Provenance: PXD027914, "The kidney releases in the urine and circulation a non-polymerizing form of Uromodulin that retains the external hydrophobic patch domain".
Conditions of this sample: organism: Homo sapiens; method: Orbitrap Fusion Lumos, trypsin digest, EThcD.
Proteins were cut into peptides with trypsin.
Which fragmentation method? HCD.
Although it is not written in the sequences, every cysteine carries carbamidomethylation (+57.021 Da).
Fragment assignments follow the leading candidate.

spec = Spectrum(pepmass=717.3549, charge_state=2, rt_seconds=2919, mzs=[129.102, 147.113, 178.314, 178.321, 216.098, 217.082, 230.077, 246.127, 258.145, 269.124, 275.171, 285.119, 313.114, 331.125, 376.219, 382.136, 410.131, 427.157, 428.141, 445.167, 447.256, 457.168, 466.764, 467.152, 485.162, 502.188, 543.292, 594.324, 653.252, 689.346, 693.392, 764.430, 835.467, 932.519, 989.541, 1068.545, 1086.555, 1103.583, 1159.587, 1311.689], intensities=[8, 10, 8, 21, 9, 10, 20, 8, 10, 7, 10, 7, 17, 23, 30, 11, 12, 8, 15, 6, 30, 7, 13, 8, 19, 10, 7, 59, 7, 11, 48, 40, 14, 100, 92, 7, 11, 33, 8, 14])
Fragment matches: y1 +K 147.11 | y2 +Q 275.17 | y3 +T 376.22 | y4 +A 447.26 | y5 +F 594.32 | y6 +V 693.39 | y7 +A 764.43 | y8 +A 835.47 | y9 +P 932.52 | y9 2+ 466.76 | y10 +G 989.54 | y11 +N 1103.58 | b3 +GGD 230.08 | b4 +T 331.13 | b5 +N 445.17 | b6 +G 502.19 | y1-H2O 129.10 | y2-NH3 258.15 | y11-NH3 1086.56 | y11-H2O 2+ 543.29 | b4-H2O 313.11 | b5-H2O 427.16 | b5-NH3 428.14 | b6-NH3 485.16 | b8-NH3 653.25 | int(TN) 216.10 | int(DT) 217.08 | int(NGP) 269.12
Proposed peptide: GGDTNGPAAVFATQK
Assignment confidence: 0.99
Other candidates: -
Modifications: none
Precursor mass error: +0.4 ppm
Bond coverage: 12 of 14
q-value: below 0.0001